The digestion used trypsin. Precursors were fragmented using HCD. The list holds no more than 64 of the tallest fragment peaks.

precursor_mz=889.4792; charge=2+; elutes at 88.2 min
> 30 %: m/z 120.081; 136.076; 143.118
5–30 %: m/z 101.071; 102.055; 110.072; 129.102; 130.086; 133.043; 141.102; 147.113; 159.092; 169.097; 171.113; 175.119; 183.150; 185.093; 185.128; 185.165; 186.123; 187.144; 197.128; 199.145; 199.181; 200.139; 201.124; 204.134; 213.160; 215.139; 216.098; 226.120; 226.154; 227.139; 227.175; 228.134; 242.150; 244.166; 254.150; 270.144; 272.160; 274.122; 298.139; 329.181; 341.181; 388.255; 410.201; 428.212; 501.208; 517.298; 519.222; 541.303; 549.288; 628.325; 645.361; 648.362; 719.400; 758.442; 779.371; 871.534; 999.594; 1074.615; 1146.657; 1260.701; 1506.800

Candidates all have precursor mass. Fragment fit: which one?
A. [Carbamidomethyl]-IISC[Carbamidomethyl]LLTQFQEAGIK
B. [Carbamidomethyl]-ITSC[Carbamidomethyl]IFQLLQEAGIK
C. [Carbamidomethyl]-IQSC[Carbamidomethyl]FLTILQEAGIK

Answer B: [Carbamidomethyl]-ITSC[Carbamidomethyl]IFQLLQEAGIK. In terms of matched b and y ions, the counts are 5 for A, 13 for B and 7 for C.

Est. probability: 85%
Annotated peaks:
ion	m/z
y1	147.113
y4	388.255
y5	517.298
y6	645.361
y7	758.442
y8	871.534
y9	999.594
y10	1146.657
y13	1506.800
b1	171.113
b2	272.160
b4	519.222
b6	779.371
y1-H2O	129.102
y1-NH3	130.086
y6-NH3	628.325
b2-H2O	254.150
b3-H2O	341.181
b4-H2O	501.208
a1	143.118
a2	244.166
int(LL-CO)	199.181
int(LL)	227.175
int(QL)	242.150
int(C[Carbamidomethyl]I)	274.122
Q immonium	101.071
E immonium	102.055
F immonium	120.081
C(cam) immonium	133.043